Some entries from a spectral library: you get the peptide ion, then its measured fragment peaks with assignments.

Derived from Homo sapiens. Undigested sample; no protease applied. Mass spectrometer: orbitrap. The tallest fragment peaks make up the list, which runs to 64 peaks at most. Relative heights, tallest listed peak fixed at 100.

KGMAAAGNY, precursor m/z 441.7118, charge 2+
mz 70.029 abund 1
mz 70.066 abund 16
mz 72.082 abund 7
mz 74.061 abund 5
mz 84.045 abund 3
mz 84.082 abund 45 imm. K-NH3
mz 86.097 abund 19
mz 87.056 abund 13 imm. N
mz 88.040 abund 4
mz 101.071 abund 3 int(AG-CO)
mz 102.056 abund 4
mz 102.092 abund 16
mz 104.054 abund 4 imm. M
mz 110.072 abund 16
mz 119.049 abund 2
mz 120.081 abund 5
mz 123.045 abund 2
mz 127.050 abund 2
mz 129.066 abund 7 int(AG)
mz 129.103 abund 26
mz 136.076 abund 100 imm. Y
mz 140.144 abund 2
mz 143.082 abund 3 int(AA)
mz 145.098 abund 8
mz 155.119 abund 7
mz 165.055 abund 25
mz 172.072 abund 6 int(GN)
mz 173.091 abund 3
mz 182.082 abund 44 y1
mz 219.608 abund 4
mz 233.092 abund 16
mz 260.108 abund 5 int(GMA)
mz 261.087 abund 5
mz 262.070 abund 2
mz 265.642 abund 2 b6(2+)
mz 279.098 abund 6 y2-NH3
mz 290.114 abund 33
mz 317.167 abund 4 b3
mz 326.182 abund 2
mz 328.201 abund 1
mz 331.145 abund 5 int(GMAA)
mz 336.120 abund 1 y3-NH3
mz 361.151 abund 4
mz 388.202 abund 9 b4
mz 402.181 abund 5
mz 407.156 abund 2 y4-NH3
mz 414.219 abund 2
mz 431.246 abund 2 a5
mz 454.275 abund 1
mz 459.239 abund 35 b5
mz 489.176 abund 2
mz 502.279 abund 6 a6
mz 512.267 abund 3 b6-H2O
mz 513.316 abund 2
mz 530.277 abund 28 b6
mz 569.289 abund 2 b7-H2O
mz 587.299 abund 13 b7
mz 684.315 abund 9 b8-NH3
mz 701.341 abund 10 b8
mz 702.328 abund 16
mz 703.319 abund 2
mz 711.337 abund 2
mz 786.436 abund 2
mz 833.530 abund 2
Estimated probability: 99%

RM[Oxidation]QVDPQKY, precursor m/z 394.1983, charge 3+
mz 84.042 abund 41
mz 84.082 abund 59 imm. K-NH3
mz 86.097 abund 53
mz 88.040 abund 24 imm. D
mz 91.055 abund 7
mz 101.072 abund 23 imm. Q
mz 102.055 abund 7
mz 110.072 abund 37
mz 112.087 abund 8 imm. R-NH3
mz 115.087 abund 15
mz 118.087 abund 6
mz 119.050 abund 9
mz 129.103 abund 70
mz 132.103 abund 3
mz 136.076 abund 100 imm. Y
mz 157.108 abund 5
mz 165.055 abund 18
mz 182.082 abund 25 y1
mz 183.113 abund 26
mz 184.606 abund 6
mz 198.125 abund 7
mz 211.630 abund 7
mz 215.103 abund 11
mz 216.605 abund 13 b3(2+)
mz 220.178 abund 5
mz 226.119 abund 50
mz 235.120 abund 9
mz 239.151 abund 24
mz 240.141 abund 30
mz 252.142 abund 17
mz 257.172 abund 3
mz 293.150 abund 7 y2-NH3
mz 304.145 abund 40 b2
mz 310.177 abund 51 y2
mz 321.172 abund 27
mz 337.189 abund 6
mz 340.210 abund 8
mz 347.859 abund 6
mz 351.133 abund 4
mz 354.213 abund 12 int(PQK)
mz 365.872 abund 4
mz 368.159 abund 3
mz 368.204 abund 17 b3-CH4SO
mz 372.226 abund 5
mz 375.853 abund 8
mz 404.207 abund 29 a3
mz 420.228 abund 7 y3-H2O
mz 421.209 abund 13 y3-NH3
mz 432.203 abund 98 b3
mz 438.236 abund 5 y3
mz 439.282 abund 6
mz 448.221 abund 7
mz 486.250 abund 66
mz 500.253 abund 8 b8(2+)
mz 503.278 abund 10 a4
mz 514.247 abund 9 b4-NH3
mz 517.281 abund 4 y4-H2O
mz 531.273 abund 20 b4
mz 535.289 abund 76 y4
mz 565.269 abund 3
mz 582.300 abund 21 b5-CH4SO
mz 646.298 abund 10 b5
mz 650.316 abund 6 y5
mz 1180.577 abund 39 p
Estimated probability: 99%

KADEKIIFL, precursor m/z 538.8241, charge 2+
mz 84.044 abund 6 imm. E-H2O
mz 84.082 abund 52 imm. K-NH3
mz 86.097 abund 97 imm. L/I
mz 87.056 abund 4
mz 88.040 abund 4 imm. D
mz 101.108 abund 3 a1
mz 102.056 abund 3 imm. E
mz 104.053 abund 2
mz 110.072 abund 7
mz 119.050 abund 2
mz 120.081 abund 100 imm. F
mz 129.103 abund 46
mz 132.102 abund 7 y1
mz 136.076 abund 42
mz 155.082 abund 2
mz 155.119 abund 5
mz 160.043 abund 2
mz 165.055 abund 20
mz 166.087 abund 10
mz 167.056 abund 2
mz 169.134 abund 2
mz 173.128 abund 2
mz 182.082 abund 31
mz 183.114 abund 2 b2-NH3
mz 195.114 abund 4
mz 199.181 abund 3
mz 200.140 abund 9 b2
mz 201.124 abund 5
mz 227.103 abund 4
mz 233.166 abund 10
mz 261.161 abund 5 y2-H2O
mz 269.127 abund 8
mz 277.119 abund 4
mz 279.171 abund 33 y2
mz 299.062 abund 4
mz 301.062 abund 7
mz 315.169 abund 2 b3
mz 320.124 abund 4
mz 324.156 abund 2
mz 369.179 abund 2
mz 385.744 abund 4
mz 392.184 abund 7
mz 402.736 abund 5
mz 444.213 abund 3 b4
mz 486.254 abund 2 int(DEKI)
mz 489.236 abund 23
mz 557.293 abund 9
mz 571.213 abund 2
mz 572.305 abund 10 b5
mz 588.248 abund 7
mz 599.119 abund 8
mz 599.341 abund 2
mz 667.379 abund 12 b6-H2O
mz 670.378 abund 4
mz 685.391 abund 16 b6
mz 719.382 abund 3
mz 746.448 abund 3
mz 780.455 abund 3
mz 798.471 abund 16 b7
mz 832.457 abund 10
mz 835.069 abund 2
mz 900.525 abund 4
mz 917.550 abund 12 a8
mz 945.549 abund 2 b8
Estimated probability: 95%

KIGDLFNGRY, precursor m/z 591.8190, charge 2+
mz 84.081 abund 30 imm. K-NH3
mz 86.097 abund 13 imm. L/I
mz 101.108 abund 3 a1
mz 110.072 abund 6
mz 120.081 abund 3 imm. F
mz 129.103 abund 39
mz 136.076 abund 31 imm. Y
mz 165.054 abund 1
mz 182.081 abund 3 y1
mz 195.088 abund 3
mz 197.165 abund 6
mz 218.173 abund 2
mz 230.077 abund 1
mz 242.185 abund 1 b2
mz 249.160 abund 15
mz 277.154 abund 3
mz 307.116 abund 100
mz 308.172 abund 2
mz 388.163 abund 1
mz 395.205 abund 1 y3
mz 406.171 abund 3
mz 414.233 abund 2 b4
mz 463.191 abund 4
mz 465.176 abund 1
mz 509.248 abund 1 y4
mz 534.734 abund 2
mz 576.280 abund 4
mz 578.263 abund 3
mz 636.304 abund 1
mz 656.317 abund 4 y5
mz 725.329 abund 2
mz 769.400 abund 13 y6
mz 778.385 abund 2
mz 884.434 abund 1 y7
mz 887.407 abund 1
mz 891.471 abund 1
mz 904.422 abund 1
mz 905.411 abund 5
mz 941.449 abund 33 y8
mz 1054.531 abund 15 y9
mz 1182.617 abund 9
Estimated probability: 99%

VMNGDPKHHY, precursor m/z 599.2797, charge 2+
mz 84.081 abund 9 imm. K-NH3
mz 87.056 abund 5 imm. N
mz 91.055 abund 2
mz 92.639 abund 2
mz 101.071 abund 2
mz 104.054 abund 19 imm. M
mz 110.072 abund 40 imm. H
mz 112.052 abund 4
mz 112.088 abund 3
mz 120.961 abund 2
mz 129.102 abund 38
mz 133.235 abund 2
mz 136.076 abund 8 imm. Y
mz 155.118 abund 82
mz 155.365 abund 2
mz 156.078 abund 3
mz 172.072 abund 12 int(NG)
mz 182.082 abund 3 y1
mz 203.101 abund 2
mz 203.122 abund 100 a2
mz 220.089 abund 3
mz 220.111 abund 3
mz 226.154 abund 17 int(PK)
mz 231.119 abund 40 b2
mz 246.092 abund 6 int(MN)
mz 257.198 abund 12
mz 275.126 abund 12 int(HH)
mz 287.099 abund 10 int(NGD)
mz 301.129 abund 4 y2-H2O
mz 319.141 abund 49 y2
mz 345.160 abund 4 b3
mz 345.204 abund 10
mz 353.728 abund 3
mz 363.213 abund 4 int(PKH)
mz 418.139 abund 5 int(MNGD)
mz 456.199 abund 22 y3
mz 471.294 abund 11
mz 472.282 abund 4
mz 500.186 abund 3 b5-NH3
mz 500.273 abund 14 int(PKHH)
mz 518.289 abund 3
mz 631.294 abund 17
mz 681.350 abund 99 y5
mz 758.365 abund 5
mz 786.353 abund 8
mz 853.395 abund 21 y7
mz 861.403 abund 11 b8-H2O
mz 862.396 abund 7 b8-NH3
mz 950.410 abund 9 y8-NH3
mz 967.437 abund 47 y8
mz 1090.689 abund 5
mz 1098.474 abund 8 y9
Estimated probability: 99%

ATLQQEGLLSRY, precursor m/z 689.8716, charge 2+
mz 102.056 abund 9 imm. E
mz 110.072 abund 20
mz 120.081 abund 14
mz 129.103 abund 97
mz 130.087 abund 5
mz 131.118 abund 12
mz 136.076 abund 45 imm. Y
mz 145.097 abund 13 a2
mz 155.082 abund 7 b2-H2O
mz 159.092 abund 4
mz 165.055 abund 7
mz 167.082 abund 4
mz 173.093 abund 19 b2
mz 182.081 abund 18 y1
mz 184.108 abund 4
mz 187.145 abund 11 int(TL-CO)
mz 189.087 abund 6
mz 197.129 abund 4 int(TL-H2O)
mz 199.181 abund 11
mz 201.124 abund 27 int(LS)
mz 212.103 abund 27
mz 213.087 abund 9
mz 215.139 abund 11 int(TL)
mz 240.098 abund 9
mz 242.150 abund 27 int(LQ)
mz 257.126 abund 11 int(QQ)
mz 268.166 abund 30 b3-H2O
mz 270.161 abund 5
mz 279.098 abund 5
mz 283.094 abund 5
mz 283.135 abund 10
mz 287.186 abund 11
mz 296.126 abund 16
mz 303.204 abund 8
mz 314.137 abund 5
mz 338.182 abund 8 y2
mz 369.261 abund 9
mz 376.152 abund 12
mz 393.177 abund 32
mz 414.236 abund 5 b4
mz 425.216 abund 39 y3
mz 426.162 abund 10
mz 451.231 abund 6
mz 458.123 abund 10
mz 459.239 abund 7
mz 511.211 abund 5
mz 529.225 abund 9
mz 538.295 abund 46 y4
mz 651.381 abund 9 y5
mz 672.265 abund 6
mz 683.363 abund 4
mz 708.406 abund 79 y6
mz 782.432 abund 14
mz 783.426 abund 4
mz 837.448 abund 79 y7
mz 895.509 abund 11
mz 947.491 abund 4 y8-H2O
mz 948.485 abund 10 y8-NH3
mz 965.506 abund 100 y8
mz 1008.596 abund 5
mz 1075.539 abund 4
mz 1076.541 abund 28 y9-NH3
mz 1093.564 abund 46 y9
mz 1206.655 abund 12 y10
Estimated probability: 99%